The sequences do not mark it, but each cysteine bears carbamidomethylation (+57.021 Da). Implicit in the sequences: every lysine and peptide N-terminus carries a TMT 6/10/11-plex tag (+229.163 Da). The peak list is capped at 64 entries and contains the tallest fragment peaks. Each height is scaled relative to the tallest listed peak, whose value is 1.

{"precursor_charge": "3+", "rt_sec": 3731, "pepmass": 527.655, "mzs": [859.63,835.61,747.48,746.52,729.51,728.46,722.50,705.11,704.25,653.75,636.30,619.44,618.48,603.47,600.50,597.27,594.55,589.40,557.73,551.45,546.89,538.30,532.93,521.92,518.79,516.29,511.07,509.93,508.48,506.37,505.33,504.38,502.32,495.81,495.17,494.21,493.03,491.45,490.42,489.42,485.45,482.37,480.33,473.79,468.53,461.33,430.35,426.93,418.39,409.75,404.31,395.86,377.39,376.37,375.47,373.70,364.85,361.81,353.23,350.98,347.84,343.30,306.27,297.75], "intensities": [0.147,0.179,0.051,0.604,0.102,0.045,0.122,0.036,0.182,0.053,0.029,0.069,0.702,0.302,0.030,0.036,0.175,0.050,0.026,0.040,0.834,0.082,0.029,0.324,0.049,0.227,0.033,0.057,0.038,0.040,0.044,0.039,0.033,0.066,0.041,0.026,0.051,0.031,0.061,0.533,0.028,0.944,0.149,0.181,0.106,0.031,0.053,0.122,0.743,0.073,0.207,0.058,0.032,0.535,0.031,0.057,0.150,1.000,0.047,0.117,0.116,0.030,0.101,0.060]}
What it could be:
* LHNQLQELK: confident, 99%
Chemical formula: C65[13C]8H123N17[15N]2O19
Calculated monoisotopic mass: 1579.9452 Da
Explained intensity: 75%
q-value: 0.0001
Protein: Kinesin-like protein KIFC1 (KIFC1, Q9BW19)
Protein's organism: Homo sapiens
Residues the ladder does not order: N3-Q4
What each peak is:
361.81	b4(2+)
482.37	b6(2+)
546.89	b7(2+)
418.39	b5(2+)
618.48	y3
746.52	y4
376.37	y1
489.42	y2
521.92	p-18(3+)
603.47	b8(2+)
835.61	b5
594.55	b8-18(2+) or b3
364.85	y4-18(2+)
480.33	b2
859.63	y5
722.50	b4
729.51	y4-17
619.44	y3+i
490.42	y2+i
430.35	y5(2+)
747.48	y4+i
551.45	y7(2+)
377.39	y1+i
600.50	y3-18
343.30	b1

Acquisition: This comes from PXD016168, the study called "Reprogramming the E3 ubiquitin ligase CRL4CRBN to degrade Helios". Species sampled: Homo sapiens. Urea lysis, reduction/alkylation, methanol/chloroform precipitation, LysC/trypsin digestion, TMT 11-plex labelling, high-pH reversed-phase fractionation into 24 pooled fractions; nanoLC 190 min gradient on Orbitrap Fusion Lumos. Recorded for this sample: run type: fraction series; strain: Jurkat; material: cells; health: T-cell acute lymphoblastic leukemia cell line; time: 4 hours; tmt channels: vehicle (DMSO) x3, ALV1 1 µM, ALV2 1 µM; fraction: 21. Proteins were subjected to digestion with trypsin. Instrument: Orbitrap Fusion Lumos, CID. Fragment m/z values are accurate only to about 0.5.